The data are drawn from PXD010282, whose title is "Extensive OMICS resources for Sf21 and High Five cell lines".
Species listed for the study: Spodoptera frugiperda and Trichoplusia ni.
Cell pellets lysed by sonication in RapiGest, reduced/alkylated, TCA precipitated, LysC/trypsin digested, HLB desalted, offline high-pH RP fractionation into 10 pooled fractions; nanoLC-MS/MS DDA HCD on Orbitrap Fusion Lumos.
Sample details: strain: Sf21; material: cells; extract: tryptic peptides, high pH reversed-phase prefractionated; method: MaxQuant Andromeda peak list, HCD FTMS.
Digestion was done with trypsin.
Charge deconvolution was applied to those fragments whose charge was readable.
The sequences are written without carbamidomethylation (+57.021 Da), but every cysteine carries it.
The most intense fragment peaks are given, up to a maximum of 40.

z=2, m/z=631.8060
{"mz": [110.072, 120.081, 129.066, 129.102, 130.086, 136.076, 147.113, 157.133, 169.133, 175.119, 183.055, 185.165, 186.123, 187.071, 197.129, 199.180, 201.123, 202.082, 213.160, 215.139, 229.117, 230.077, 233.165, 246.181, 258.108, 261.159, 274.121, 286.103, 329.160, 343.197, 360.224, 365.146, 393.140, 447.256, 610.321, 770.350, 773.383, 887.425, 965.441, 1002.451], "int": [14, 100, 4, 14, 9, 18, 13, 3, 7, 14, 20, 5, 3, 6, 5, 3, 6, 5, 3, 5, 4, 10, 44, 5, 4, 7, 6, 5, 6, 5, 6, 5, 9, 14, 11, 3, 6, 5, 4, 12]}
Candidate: FLDNYYSNVK
Assignment confidence: 99%
Mods: none; Elemental formula: C59H83N13O18; Calculated monoisotopic mass: 1261.5979 Da; Error: -0.4 ppm; Protein's organism: Spodoptera frugiperda; Observed mass: 1261.597 Da; Stretches of unproven order: F1-L2
Peak assignments: 147.113 y1, 246.181 y2, 360.224 y3, 447.256 y4, 610.321 y5, 773.383 y6, 887.425 y7, 1002.451 y8, 261.159 b2, 129.102 y1-H2O, 130.086 y1-NH3, 343.197 y3-NH3, 233.165 a2, 201.123 int(LD-CO), 202.082 int(SN), 229.117 int(LD), 230.077 int(DN), 365.146 int(YSN), 393.140 int(DNY), 120.081 F immonium, 136.076 Y immonium